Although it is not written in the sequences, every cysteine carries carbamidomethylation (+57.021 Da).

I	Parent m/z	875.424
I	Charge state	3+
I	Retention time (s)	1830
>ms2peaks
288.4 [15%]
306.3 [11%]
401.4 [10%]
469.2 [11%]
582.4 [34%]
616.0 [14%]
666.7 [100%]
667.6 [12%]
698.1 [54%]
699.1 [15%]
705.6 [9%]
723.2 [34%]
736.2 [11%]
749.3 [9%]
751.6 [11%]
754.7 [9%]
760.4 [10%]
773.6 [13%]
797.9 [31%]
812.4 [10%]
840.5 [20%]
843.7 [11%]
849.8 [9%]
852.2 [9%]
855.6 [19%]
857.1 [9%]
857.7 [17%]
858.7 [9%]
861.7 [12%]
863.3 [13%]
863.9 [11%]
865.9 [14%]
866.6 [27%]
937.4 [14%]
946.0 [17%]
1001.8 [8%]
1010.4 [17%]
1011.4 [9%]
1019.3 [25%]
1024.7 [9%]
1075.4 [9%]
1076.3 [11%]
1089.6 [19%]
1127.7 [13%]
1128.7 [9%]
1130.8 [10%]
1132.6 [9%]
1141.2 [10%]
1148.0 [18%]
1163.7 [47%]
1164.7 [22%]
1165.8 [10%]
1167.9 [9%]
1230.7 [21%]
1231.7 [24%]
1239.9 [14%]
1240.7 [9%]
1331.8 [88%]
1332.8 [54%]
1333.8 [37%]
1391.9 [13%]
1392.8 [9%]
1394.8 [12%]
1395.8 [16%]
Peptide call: SEEEIFKEHTPGINFDQYEAIK
How sure: almost certain, 99%
Not ruled out: none in contention
Modifications: none | Calculated monoisotopic mass: 2623.2442 Da | Cleavages seen: 11 of 21 | Neutral mass: 2623.250 Da
Ions assigned:
751.6 → y(6)+
866.6 → y(7)+
1127.7 → y(9)+
1394.8 → y(12)+
698.1 → y(12)++
946.0 → y(16)++
1019.3 → y(17)++
1075.4 → y(18)++
863.3 → b(7)+
616.0 → b(10)++
749.3 → b(13)++
937.4 → b(16)++
1001.8 → b(17)++
1148.0 → b(19)++
1239.9 → b(21)++
1230.7 → b(10)+ or b(21)-H2O++
1128.7 → y(9)+ 13C

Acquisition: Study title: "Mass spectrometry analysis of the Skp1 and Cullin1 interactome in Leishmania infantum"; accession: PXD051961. The origin of the sample is Leishmania infantum. Affinity purification–mass spectrometry was used to define the interactomes of the Cullin-1-RING ligase components SKP1 and CUL1 in Leishmania infantum promastigotes. Lines expressing endogenously tagged 3xmyc-mCherry::SKP1 or 3xmyc-mCherry::CUL1 (three replicates each) were immunoprecipitated with anti-myc beads and compared to the untagged parental Cas9 T7 line (two replicates) as a negative control. The sample: material: promastigote cells; genotype: 3xmyc-mCherry::CUL1 tagged; treatment: anti-myc pull-down, bait CUL1; extract: anti-myc immunoprecipitate, on-bead tryptic digest. Digestion enzyme: trypsin. MS2 spectra: CID, acquired on LTQ Orbitrap Velos. Fragment masses are of low resolution, good to about 0.5 m/z.